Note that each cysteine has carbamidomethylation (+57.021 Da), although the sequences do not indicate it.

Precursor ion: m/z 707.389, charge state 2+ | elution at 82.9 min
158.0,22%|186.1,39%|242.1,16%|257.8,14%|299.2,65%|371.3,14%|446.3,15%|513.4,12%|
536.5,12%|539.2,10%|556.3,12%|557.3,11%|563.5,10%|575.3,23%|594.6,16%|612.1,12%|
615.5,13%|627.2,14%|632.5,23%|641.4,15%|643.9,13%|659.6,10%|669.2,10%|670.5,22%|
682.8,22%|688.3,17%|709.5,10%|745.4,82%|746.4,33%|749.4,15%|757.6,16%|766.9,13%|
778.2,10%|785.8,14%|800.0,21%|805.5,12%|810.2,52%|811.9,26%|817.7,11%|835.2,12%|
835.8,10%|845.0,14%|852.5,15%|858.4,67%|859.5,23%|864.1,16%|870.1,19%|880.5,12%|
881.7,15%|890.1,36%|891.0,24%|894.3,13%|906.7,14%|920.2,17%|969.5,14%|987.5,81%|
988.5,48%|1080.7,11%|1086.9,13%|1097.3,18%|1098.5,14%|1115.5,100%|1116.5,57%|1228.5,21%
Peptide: NALQELGIELSAR
Estimated probability: 0.99
Modifications: none
Chemical formula: C60H104N18O21
Calculated monoisotopic mass: 1412.7623 Da
Intensity explained: 50%
Bonds covered: 8 of 12
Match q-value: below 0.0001
Protein's organism: Filifactor alocis
Order not shown by the fragments: N1-A2, L10-R13
Fragment assignments:
1115.5,y10+
745.4,y7+
987.5,y9+
858.4,y8+
299.2,b3+
1116.5,y10+ iso1
988.5,y9+ iso1
186.1,b2+
746.4,y7+ iso1
859.5,y8+ iso1
575.3,y5+
158.0,a2+ or y1-NH3+
1228.5,y11+
688.3,y6+
446.3,y4+
556.3,b5+
669.2,b6+
539.2,b5-NH3+

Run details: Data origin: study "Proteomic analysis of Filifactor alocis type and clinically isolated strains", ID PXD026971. Sample: Filifactor alocis. The study compares the whole proteomes of a Filifactor alocis reference strain and nine clinical oral isolates by label-free quantification, in triplicate cultures per strain. Strains carrying the RTX toxin gene ftxA are compared with strains lacking it. Sample conditions: material: cells; medium: fastidious anaerobe agar; time: 3 days; extract: tryptic digest (PreOmics iST). The sample was digested using trypsin. Spectra were acquired by HCD fragmentation; the instrument was Orbitrap Fusion. MS2 resolution: low (0.5 m/z tolerance).